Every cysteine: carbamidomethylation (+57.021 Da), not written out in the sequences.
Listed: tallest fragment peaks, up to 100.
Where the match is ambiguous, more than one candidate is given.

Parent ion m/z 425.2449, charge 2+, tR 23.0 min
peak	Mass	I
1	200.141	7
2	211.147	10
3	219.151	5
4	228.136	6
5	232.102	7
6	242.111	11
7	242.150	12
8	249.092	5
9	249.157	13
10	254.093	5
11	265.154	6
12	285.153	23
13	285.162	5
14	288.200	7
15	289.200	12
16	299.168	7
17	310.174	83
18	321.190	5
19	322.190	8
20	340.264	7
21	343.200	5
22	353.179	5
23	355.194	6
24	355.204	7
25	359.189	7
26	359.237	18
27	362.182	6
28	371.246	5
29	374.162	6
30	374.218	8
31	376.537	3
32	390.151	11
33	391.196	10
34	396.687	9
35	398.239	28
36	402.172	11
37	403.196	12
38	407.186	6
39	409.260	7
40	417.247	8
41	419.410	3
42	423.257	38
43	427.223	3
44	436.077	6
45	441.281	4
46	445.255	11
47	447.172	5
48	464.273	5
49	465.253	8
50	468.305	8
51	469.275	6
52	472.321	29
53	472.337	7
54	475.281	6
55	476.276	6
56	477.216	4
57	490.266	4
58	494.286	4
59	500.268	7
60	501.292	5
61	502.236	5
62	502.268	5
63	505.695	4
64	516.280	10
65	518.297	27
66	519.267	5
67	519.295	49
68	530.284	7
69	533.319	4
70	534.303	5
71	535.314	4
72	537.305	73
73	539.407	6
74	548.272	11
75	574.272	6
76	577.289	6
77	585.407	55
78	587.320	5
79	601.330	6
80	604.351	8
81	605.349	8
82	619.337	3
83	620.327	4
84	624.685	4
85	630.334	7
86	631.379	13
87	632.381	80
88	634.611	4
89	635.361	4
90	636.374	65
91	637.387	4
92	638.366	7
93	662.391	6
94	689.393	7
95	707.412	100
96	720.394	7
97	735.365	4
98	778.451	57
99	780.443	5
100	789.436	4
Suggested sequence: AAAVNLYK (confident, 99%)
PTMs: none | Calculated monoisotopic mass: 848.4756 Da | Matched intensity: 41% | Bonds covered: 6 of 7 | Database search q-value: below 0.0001 | Species: Caulobacter vibrioides
Matched peaks: 310.17 y2, 423.26 y3, 537.31 y4, 636.37 y5, 707.41 y6, 778.45 y7, 427.22 b5, 519.30 y4-H2O, 619.34 y5-NH3, 242.15 internal AAV, 391.20 internal NLY, 398.24 internal AVNL, 490.27 internal VNLY

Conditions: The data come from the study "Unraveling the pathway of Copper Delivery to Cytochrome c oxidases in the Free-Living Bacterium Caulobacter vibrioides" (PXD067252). Material from Caulobacter vibrioides NA1000 was analysed. Experimental condition: strain: NA1000; material: whole cells. The protease here was trypsin. Tandem mass spectra were obtained on timsTOF Pro.